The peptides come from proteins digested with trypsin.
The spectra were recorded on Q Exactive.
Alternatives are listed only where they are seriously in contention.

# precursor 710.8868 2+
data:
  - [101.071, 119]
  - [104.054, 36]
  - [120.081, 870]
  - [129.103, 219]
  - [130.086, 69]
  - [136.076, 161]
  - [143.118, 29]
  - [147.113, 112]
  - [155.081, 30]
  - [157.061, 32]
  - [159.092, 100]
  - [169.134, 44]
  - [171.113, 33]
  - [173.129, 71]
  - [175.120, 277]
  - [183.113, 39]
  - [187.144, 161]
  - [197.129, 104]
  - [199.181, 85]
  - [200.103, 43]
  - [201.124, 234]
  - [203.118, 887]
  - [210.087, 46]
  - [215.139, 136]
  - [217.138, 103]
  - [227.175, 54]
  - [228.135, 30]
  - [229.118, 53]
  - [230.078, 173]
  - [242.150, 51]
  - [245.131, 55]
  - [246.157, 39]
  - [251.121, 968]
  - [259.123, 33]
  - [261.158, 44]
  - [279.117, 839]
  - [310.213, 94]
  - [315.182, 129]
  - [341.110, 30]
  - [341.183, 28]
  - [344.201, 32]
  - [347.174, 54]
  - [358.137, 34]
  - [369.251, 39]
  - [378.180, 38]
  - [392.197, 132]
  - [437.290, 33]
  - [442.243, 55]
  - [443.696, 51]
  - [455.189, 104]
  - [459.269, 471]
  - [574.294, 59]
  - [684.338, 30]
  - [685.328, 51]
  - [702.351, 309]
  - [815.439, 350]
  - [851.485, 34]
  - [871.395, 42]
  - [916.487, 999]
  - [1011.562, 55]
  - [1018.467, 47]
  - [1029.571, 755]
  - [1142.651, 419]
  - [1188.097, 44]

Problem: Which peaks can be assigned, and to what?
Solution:
175.120 → y1 +R
246.157 → y2 +A
459.269 → y4 +NV
574.294 → y5 +D
702.351 → y6 +Q
815.439 → y7 +I
916.487 → y8 +T
1029.571 → y9 +L
1142.651 → y10 +I
279.117 → b2 +FM
392.197 → b3 +I
442.243 → y4-NH3
684.338 → y6-H2O
685.328 → y6-NH3
1011.562 → y9-H2O
251.121 → a2
143.118 → VA-CO internal
171.113 → VA internal
187.144 → LT-CO internal
197.129 → LT-H2O internal
199.181 → IL-CO internal
215.139 → LT internal
217.138 → MI-CO internal
227.175 → IL internal
230.078 → DN internal
242.150 → IQ internal
245.131 → MI internal
358.137 → QDN internal
101.071 → imm. Q
104.054 → imm. M
120.081 → imm. F

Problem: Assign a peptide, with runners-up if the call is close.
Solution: FMILTIQDNVAR
Probability: 0.99